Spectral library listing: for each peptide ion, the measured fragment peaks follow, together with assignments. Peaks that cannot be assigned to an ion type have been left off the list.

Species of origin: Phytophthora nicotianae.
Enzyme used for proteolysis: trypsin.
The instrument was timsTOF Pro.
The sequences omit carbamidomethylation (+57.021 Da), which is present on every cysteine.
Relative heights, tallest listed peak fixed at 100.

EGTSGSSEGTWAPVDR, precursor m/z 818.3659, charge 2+
(414.165 1) "b5-H2O"
(486.270 12) "y4"
(557.305 7) "y5"
(588.224 2) "b7-H2O"
(717.267 2) "b8-H2O"
(735.283 2) "b8"
(743.387 4) "y6"
(875.341 3) "b10-H2O"
(893.353 1) "b10"
(901.458 7) "y8"
(1030.497 1) "y9"
(1079.443 2) "b11"
(1117.534 3) "y10"
(1132.458 2) "b12-H2O"
(1150.476 4) "b12"
(1204.557 2) "y11"
(1348.618 3) "y13"
(1635.732 100) "prec"
ID confidence: almost certain, 99%